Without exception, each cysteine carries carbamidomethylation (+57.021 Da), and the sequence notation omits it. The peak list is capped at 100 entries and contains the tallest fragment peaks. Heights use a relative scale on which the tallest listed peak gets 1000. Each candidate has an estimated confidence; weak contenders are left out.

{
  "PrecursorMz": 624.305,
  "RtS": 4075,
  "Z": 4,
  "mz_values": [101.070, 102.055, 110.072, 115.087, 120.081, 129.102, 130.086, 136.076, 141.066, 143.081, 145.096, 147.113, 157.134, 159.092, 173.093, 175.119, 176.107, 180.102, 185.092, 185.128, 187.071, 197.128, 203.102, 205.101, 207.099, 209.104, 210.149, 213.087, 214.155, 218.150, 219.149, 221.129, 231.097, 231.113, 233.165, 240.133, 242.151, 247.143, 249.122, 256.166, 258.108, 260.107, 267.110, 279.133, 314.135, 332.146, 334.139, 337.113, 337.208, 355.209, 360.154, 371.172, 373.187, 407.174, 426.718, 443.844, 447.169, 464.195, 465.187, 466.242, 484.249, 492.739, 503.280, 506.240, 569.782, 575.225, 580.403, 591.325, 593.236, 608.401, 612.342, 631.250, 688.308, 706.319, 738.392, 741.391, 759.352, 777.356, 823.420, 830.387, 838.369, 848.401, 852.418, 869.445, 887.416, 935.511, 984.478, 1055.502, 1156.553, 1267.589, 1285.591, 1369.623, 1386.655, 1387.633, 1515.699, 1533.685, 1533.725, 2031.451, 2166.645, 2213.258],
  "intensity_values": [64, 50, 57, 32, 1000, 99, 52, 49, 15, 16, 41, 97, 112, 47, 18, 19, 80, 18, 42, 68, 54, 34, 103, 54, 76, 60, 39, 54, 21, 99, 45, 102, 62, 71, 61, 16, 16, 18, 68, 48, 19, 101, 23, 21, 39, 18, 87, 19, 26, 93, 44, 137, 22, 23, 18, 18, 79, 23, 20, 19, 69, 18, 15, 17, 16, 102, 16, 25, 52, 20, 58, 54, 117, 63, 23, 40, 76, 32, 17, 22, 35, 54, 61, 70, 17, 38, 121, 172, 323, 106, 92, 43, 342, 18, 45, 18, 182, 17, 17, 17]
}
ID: EGFMQIAAIFTETADQEKEHAK (99%)
PTMs: none; Chemical formula: C109H168N28O37S; Explained intensity: 81%; Backbone bonds with an ion: 20 of 21; Protein match: Rubrerythrin (rbr, A0A0B7GXI4)
Annotation: imm(Q) = 101.070, a1 = 102.055, imm(H) = 110.072, internal AA-CO = 115.087, imm(F) = 120.081, y1-H2O = 129.102, y1-NH3 = 130.086, internal AA = 143.081, internal TA-CO = 145.096, y1 = 147.113, internal IA-CO = 157.134, internal TA = 173.093, internal IA = 185.128, b2 = 187.071, internal TE-CO = 203.102, internal HA = 209.104, internal TE-H2O = 213.087, internal QI-CO = 214.155, y2 = 218.150, internal FT-CO = 221.129, internal TE = 231.097, internal FT-H2O = 231.113, internal QI = 242.151, internal FT = 249.122, internal IAA = 256.166, internal QE = 258.108, internal MQ = 260.107, internal EH = 267.110, internal TET-H2O = 314.135, internal TET = 332.146, b3 = 334.139, y3 = 355.209, internal MQI = 373.187, internal FMQ = 407.174, y7-NH3^2 = 426.718, b4-H2O = 447.169, internal GFMQ = 464.195, b4 = 465.187, y4-H2O = 466.242, y4 = 484.249, y8^2 = 492.739, y10-H2O^2 = 569.782, b5-H2O = 575.225, b5 = 593.236, y5 = 612.342, b6-H2O = 688.308, b6 = 706.319, y6 = 741.391, b7-H2O = 759.352, b7 = 777.356, b8-H2O = 830.387, b8 = 848.401, y7-NH3 = 852.418, y7 = 869.445, y8 = 984.478, y9 = 1055.502, y10 = 1156.553, y11-H2O = 1267.589, y11 = 1285.591, y12-NH3 = 1369.623, y12 = 1386.655, y13-H2O = 1515.699, y13 = 1533.725

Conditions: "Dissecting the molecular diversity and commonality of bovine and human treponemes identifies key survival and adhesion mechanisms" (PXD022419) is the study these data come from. The sample: material: cell pellet. Digestion: trypsin. MS instrument: Q Exactive.